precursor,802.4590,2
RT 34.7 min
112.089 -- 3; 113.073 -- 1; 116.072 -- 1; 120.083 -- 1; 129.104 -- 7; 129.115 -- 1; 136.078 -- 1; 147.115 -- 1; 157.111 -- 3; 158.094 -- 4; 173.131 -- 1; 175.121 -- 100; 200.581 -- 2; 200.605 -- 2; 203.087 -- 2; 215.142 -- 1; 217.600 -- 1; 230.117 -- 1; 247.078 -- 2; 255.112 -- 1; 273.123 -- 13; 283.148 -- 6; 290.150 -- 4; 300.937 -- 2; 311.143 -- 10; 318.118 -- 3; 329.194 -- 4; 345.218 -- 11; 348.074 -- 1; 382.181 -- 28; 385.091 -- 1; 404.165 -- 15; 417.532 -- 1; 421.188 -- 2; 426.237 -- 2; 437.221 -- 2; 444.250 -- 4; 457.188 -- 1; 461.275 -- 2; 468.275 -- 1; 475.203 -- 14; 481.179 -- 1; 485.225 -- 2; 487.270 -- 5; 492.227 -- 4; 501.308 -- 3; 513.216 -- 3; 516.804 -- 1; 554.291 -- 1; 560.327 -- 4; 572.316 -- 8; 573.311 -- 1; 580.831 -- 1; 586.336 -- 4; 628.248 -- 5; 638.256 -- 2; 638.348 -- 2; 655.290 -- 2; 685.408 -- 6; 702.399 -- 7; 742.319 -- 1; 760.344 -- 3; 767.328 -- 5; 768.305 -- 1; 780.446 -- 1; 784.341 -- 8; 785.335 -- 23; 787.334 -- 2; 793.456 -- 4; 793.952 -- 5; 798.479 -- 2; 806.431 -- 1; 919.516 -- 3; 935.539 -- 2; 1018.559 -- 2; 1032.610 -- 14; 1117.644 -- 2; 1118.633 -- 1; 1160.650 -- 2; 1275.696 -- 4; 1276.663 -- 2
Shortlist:
1. SLKDQPHIVVGTPGR	confident
Precursor mass error: +12.0 ppm | Cleavages seen: 10 of 14 | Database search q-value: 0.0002 | From protein: DEAD-box ATP-dependent RNA helicase CshA (cshA, A0AAW9JPV5) | Location: 115-129 | Species: Carnobacterium maltaromaticum | Precursor neutral mass: 1602.903 Da
Fragment ions:
112.089  immonium R-NH3
129.115  immonium R
157.111  y_1-H2O
158.094  y_1-NH3
173.131  a_2
175.121  y_1
329.194  y_3
426.237  b_4-H2O
444.250  b_4
468.275  y_9++
487.270  y_5
516.804  y_10++
554.291  b_5-H2O
572.316  y_11-NH3++
580.831  y_11++
586.336  y_6
638.348  b_12++
685.408  y_7
702.399  y_13++
793.456  precursor-H2O++
793.952  precursor-NH3++
798.479  y_8
806.431  b_7
919.516  b_8
935.539  y_9
1018.559  b_9
1032.610  y_10
1117.644  b_10
1160.650  y_11
1275.696  b_12

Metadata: Sample conditions: material: bacterial cells; medium: meat simulation medium; time: exponential growth phase. Cleavage enzyme: trypsin. Fragmentation was carried out by HCD, with Q Exactive HF-X as the instrument.